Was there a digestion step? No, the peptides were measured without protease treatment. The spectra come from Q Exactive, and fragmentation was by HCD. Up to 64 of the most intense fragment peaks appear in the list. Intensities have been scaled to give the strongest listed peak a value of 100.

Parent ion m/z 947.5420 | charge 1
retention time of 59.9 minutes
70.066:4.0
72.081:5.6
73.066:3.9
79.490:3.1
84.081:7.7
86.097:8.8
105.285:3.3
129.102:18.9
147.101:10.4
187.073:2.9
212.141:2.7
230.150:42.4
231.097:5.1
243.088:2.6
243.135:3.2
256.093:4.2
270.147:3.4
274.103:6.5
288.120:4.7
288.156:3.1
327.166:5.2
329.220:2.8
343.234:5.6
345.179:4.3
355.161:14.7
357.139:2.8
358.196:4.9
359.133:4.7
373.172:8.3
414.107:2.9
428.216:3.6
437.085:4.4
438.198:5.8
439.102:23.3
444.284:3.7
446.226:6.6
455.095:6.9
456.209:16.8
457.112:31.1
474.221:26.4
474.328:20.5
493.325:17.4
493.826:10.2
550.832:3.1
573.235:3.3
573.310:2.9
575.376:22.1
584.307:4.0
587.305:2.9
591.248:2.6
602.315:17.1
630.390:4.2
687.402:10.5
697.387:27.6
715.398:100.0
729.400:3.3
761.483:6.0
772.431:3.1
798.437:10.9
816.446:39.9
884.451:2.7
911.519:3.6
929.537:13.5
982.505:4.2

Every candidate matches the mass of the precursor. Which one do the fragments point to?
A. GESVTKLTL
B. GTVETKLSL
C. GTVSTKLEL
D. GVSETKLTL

A = GESVTKLTL. How many b and y ions does each candidate match? 10 for A, 2 for B, 4 for C and 7 for D.

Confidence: 0.99
Peak labels: immonium V 72.081, immonium K-NH3 84.081, immonium L/I 86.097, b2 187.073, TK-H2O internal 212.141, TK internal 230.150, SVT-H2O internal 270.147, b3 274.103, SVT internal 288.156, VTK internal 329.220, TKL internal 343.234, a4 345.179, b4-H2O 355.161, b4 373.172, TKLT internal 444.284, a5 446.226, b5-H2O 456.209, b5 474.221, y4 474.328, y5 575.376, b6-H2O 584.307, b6 602.315, a7 687.402, b7-H2O 697.387, b7 715.398, y7 761.483, b8-H2O 798.437, b8 816.446, p-H2O 929.537